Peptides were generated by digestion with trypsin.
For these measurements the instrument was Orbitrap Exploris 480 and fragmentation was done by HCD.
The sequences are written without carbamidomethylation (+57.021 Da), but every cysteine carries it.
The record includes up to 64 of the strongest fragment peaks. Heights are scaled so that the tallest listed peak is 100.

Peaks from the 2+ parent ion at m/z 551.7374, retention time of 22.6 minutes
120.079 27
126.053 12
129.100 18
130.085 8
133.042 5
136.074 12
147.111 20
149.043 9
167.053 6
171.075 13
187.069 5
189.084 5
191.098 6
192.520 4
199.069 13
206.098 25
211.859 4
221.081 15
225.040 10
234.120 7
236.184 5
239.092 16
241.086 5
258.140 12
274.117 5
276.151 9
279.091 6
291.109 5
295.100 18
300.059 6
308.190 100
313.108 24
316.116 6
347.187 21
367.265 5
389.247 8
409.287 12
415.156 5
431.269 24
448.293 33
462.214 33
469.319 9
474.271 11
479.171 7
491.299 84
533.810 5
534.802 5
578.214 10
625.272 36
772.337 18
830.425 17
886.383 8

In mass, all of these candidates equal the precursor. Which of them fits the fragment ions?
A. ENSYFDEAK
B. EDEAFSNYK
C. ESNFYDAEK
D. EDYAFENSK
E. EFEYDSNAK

The peptide is ESNFYDAEK (C). The matched b and y ions number 4 for A, 1 for B, 7 for C, 2 for D and 1 for E.

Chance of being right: 99%
Fragment annotation: {"120.079": "Imm-F", "129.100": "y1-H2O", "130.085": "y1-NH3", "136.074": "Imm-Y", "147.111": "y1", "189.084": "a2", "199.069": "b2-H2O", "258.140": "y2-H2O", "276.151": "y2", "313.108": "b3-H2O", "347.187": "y3", "462.214": "y4", "479.171": "internal-YDAE", "625.272": "y5", "772.337": "y6", "886.383": "y7"}